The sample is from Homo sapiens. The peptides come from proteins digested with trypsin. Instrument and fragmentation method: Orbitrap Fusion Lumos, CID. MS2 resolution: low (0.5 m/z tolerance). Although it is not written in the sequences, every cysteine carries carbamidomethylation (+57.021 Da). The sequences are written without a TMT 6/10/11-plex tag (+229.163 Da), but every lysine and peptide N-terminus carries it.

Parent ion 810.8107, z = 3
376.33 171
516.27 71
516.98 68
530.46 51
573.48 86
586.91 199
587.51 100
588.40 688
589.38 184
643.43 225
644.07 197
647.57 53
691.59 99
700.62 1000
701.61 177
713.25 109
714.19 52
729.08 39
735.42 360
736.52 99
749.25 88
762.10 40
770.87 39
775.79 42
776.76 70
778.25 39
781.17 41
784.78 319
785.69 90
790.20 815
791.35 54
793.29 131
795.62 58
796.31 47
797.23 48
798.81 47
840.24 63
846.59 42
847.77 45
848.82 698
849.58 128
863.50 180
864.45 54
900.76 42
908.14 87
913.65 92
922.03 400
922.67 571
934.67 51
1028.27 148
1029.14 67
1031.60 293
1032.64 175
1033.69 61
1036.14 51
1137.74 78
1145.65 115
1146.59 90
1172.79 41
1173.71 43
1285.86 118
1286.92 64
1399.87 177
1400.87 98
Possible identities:
1. EKEITIINPAQFPDK 99%
Chemical formula: C103[13C]12H187N22[15N]3O31 | Error: -1.5 ppm | Explained intensity: 64% | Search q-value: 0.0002 | Species: Homo sapiens
Interpreted peaks: 376.33 y1, 516.27 y7++, 530.46 b5++, 573.48 y8++, 586.91 b6++, 588.40 y3, 589.38 y3 M+1, 643.43 b7++, 691.59 b8-H2O++ or y14+++, 700.62 b8++, 735.42 y4, 736.52 y4 M+1, 749.25 b9++, 784.78 b10++, 793.29 y12++, 848.82 b11++, 863.50 y5, 864.45 y5 M+1, 922.03 b12++, 934.67 y6, 1028.27 b14++, 1031.60 y7, 1032.64 y7 M+1, 1145.65 y8, 1146.59 y8 M+1, 1172.79 b6, 1285.86 b7, 1286.92 b7 M+1, 1399.87 b8, 1400.87 b8 M+1